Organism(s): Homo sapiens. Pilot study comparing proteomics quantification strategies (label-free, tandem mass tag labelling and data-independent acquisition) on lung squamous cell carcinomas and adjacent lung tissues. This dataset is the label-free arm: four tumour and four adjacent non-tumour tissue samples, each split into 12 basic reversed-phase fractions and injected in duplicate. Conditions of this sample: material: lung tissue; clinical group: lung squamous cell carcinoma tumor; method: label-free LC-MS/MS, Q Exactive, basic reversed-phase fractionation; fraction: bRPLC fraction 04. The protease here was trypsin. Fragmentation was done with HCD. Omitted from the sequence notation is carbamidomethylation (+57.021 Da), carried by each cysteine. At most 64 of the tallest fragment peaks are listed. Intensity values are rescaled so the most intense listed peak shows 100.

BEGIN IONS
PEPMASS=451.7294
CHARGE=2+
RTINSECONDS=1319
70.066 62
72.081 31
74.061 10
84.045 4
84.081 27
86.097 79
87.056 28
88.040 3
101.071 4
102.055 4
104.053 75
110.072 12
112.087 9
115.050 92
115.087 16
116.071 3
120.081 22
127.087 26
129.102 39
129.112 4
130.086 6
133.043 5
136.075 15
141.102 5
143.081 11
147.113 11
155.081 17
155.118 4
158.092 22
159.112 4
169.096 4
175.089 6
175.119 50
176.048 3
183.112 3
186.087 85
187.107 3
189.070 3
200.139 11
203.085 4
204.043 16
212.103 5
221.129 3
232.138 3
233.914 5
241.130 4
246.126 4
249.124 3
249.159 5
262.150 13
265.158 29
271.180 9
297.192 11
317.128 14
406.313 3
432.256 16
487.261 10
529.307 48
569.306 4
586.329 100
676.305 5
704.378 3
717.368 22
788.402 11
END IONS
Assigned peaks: 175.119 [y1] | 262.150 [y2] | 432.256 [y4] | 529.307 [y5] | 265.158 [y5++] | 586.329 [y6] | 717.368 [y7] | 788.402 [y8] | 115.050 [b1] | 186.087 [b2] | 317.128 [b3] | 569.306 [y6-NH3] | 87.056 [a1] | 158.092 [a2] | 127.087 [GP-CO internal] | 155.081 [GP internal] | 175.089 [AM-CO internal] | 189.070 [MG internal] | 203.085 [AM internal] | 212.103 [GPG internal] | 70.066 [imm P] | 86.097 [imm L/I] | 104.053 [imm M] | 112.087 [imm R-NH3] | 129.112 [imm R]
Suggested sequence: [Carbamyl]-AAMGPGISR (high)
Mods: carbamylation on the N-terminus
Molecular formula: C36H63N13O12S
Matched intensity: 71%
Bond coverage: 7 of 8
Protein: Phosphopentomutase (PGM2, Q96G03)
Observed mass: 901.444 Da
Order not fixed by the main ion series: G6-I7